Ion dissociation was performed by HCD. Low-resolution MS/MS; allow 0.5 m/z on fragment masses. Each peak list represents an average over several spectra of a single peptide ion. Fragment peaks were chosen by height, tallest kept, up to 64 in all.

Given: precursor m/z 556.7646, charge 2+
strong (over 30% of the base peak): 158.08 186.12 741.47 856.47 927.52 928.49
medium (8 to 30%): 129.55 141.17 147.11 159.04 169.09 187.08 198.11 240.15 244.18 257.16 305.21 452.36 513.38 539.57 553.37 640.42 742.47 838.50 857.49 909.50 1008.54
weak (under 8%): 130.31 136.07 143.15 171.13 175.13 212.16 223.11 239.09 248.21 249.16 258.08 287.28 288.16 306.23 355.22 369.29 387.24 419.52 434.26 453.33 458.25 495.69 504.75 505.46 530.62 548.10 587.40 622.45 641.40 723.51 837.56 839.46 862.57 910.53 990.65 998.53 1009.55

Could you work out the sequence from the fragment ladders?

Given a precursor m/z of 556.7646 and a charge of 2+, the neutral mass equals 1111.515 Da.

The y ladder begins at 19.018 (water plus a proton) and is read from the C-terminus:
y1 147.11: +128.09 = K/Q
y2 248.21: +101.10 = T
y3 305.21: +57.00 = G
y4 452.36: +147.15 = F
y5 553.37: +101.01 = T
y6 640.42: +87.05 = S
y7 741.47: +101.05 = T
y8 856.47: +115.00 = D
y9 927.52: +71.05 = A
y10 998.53: +71.01 = A
The last y ion falls 113.99 short of MH+, which corresponds to N

Reading the b ions from the N-terminus, with a proton (1.007) as the start:
b2 186.12: +185.11 = a mass that would fit A + N, or G + K/Q
b3 257.16: +71.04 = A

The matched peptide reads NAADTSTFGTK and has a calculated mass of 1111.515 Da. Telling K from Q takes more than these masses.

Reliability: firm, 99%
Explained peaks: y(1) = 147.11, y(2) = 248.21, y(3) = 305.21, y(4) = 452.36, y(5) = 553.37, y(6) = 640.42, y(7) = 741.47, y(8) = 856.47, y(9) = 927.52, y(10) = 998.53, b(2) = 186.12, b(3) = 257.16, y(3)-H2O = 287.28, y(3)-NH3 = 288.16, y(4)-H2O = 434.26, y(6)-H2O = 622.45, y(7)-H2O = 723.51, y(8)-H2O = 838.50, y(9)-H2O = 909.50, b(2)-NH3 = 169.09, b(3)-H2O = 239.09, b(3)-NH3 = 240.15, b(4)-NH3 = 355.22, a(2) = 158.08, y(4) 13C = 453.33, y(6) 13C = 641.40, y(7) 13C = 742.47, y(8) 13C = 857.49, y(9) 13C = 928.49